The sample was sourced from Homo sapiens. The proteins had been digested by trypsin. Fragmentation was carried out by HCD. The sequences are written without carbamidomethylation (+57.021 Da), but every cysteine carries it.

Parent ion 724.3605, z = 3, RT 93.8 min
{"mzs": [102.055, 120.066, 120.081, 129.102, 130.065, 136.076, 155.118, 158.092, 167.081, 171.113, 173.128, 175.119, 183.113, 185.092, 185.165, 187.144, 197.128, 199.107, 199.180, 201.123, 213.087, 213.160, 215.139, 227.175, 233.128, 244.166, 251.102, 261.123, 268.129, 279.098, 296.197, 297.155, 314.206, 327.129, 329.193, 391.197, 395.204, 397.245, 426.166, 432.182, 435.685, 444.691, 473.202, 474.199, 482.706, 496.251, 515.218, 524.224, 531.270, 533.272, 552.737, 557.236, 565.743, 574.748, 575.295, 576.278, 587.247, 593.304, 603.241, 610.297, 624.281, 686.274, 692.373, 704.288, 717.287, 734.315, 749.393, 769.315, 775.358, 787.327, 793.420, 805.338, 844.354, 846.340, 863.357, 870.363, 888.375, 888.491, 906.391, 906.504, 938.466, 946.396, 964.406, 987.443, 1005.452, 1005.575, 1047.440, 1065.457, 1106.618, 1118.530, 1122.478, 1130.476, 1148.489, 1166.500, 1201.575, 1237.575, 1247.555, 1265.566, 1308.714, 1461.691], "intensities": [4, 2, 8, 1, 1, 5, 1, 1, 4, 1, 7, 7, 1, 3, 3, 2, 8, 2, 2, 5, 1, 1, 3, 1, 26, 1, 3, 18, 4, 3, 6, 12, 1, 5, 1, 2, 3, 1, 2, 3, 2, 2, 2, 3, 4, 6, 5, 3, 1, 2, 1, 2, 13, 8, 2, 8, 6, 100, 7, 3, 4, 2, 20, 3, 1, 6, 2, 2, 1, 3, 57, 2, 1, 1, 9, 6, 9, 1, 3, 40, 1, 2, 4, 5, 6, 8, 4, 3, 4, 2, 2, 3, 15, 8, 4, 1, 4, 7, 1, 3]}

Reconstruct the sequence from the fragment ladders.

The precursor has m/z 724.3605 and charge 3+, which gives a neutral mass of 2170.060 Da.

From the C-terminus, the y series, with water plus one proton (19.018) as its origin:
y1 175.119: +156.101 = R
y3 395.204: +220.085 = a gap (could be G + Y, in either order)
y4 496.251: +101.047 = T
y5 593.304: +97.053 = P
y6 692.373: +99.069 = V
y7 793.420: +101.047 = T
y8 906.504: +113.084 = L/I
y9 1005.575: +99.071 = V
y10 1106.618: +101.043 = T
y12 1308.714: +202.096 = a gap (could be A + M, or T + T, in either order)
The last y ion falls 862.35 short of MH+, which corresponds to residues not identified by this step

For the b series, read from the N-terminus and start from a proton (1.007):
b2 261.123: +260.116 = a gap (could be L/I + M(+15.99), or P + Y, in either order)
b4 473.202: +212.079 = a gap (could be D + P, in either order)
b5 587.247: +114.045 = N
b6 734.315: +147.068 = F
b7 863.357: +129.042 = E
b8 964.406: +101.049 = T
b9 1065.457: +101.051 = T
b10 1166.500: +101.043 = T
b11 1265.566: +99.066 = V

That gives <260.116><212.079>NFETTTVLTVPT<220.085>R; these steps do not settle the rest. L is written for L/I.

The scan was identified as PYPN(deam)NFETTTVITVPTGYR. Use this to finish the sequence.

260.116: PY, 260.116 by calculation
212.079: PN(deam), 212.080 by calculation
220.085: GY, 220.085 by calculation
Peptide mass: 2170.058 Da (calculated).

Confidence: highly likely
Close rivals: PYPNN(deam)FETTTVITVPTGYR, less likely
Assignments for the first candidate: y1 = 175.119, y3 = 395.204, y4 = 496.251, y5 = 593.304, y5^2 = 297.155, y6 = 692.373, y7 = 793.420, y8 = 906.504, y9 = 1005.575, y10 = 1106.618, y12 = 1308.714, b2 = 261.123, b4 = 473.202, b5 = 587.247, b6 = 734.315, b7 = 863.357, b8 = 964.406, b9 = 1065.457, b10 = 1166.500, b11 = 1265.566, y1-17 = 158.092, y5-18 = 575.295, y5-17 = 576.278, y8-18 = 888.491, b6-17 = 717.287, b8-18 = 946.396, b9-18 = 1047.440, b10-18 = 1148.489, b11-18 = 1247.555, b13-18 = 1461.691, a2 = 233.128, a11 = 1237.575, int PT-28 = 171.113, int TV-28 = 173.128, int TV-18 = 183.113, int PN(deam)-28 = 185.092, int VI-28 = 185.165, int IT-28 = 187.144, int VP = 197.128, int PT = 199.107, int TV = 201.123, int PN(deam) = 213.087, int VI = 213.160, int IT = 215.139, int TVI-18 = 296.197, int TVI = 314.206, int PN(deam)N = 327.129, int PN(deam)NF = 474.199, int PN(deam)NFE = 603.241, int PN(deam)NFET = 704.288, imm(E) = 102.055, imm(F) = 120.081, imm(Y) = 136.076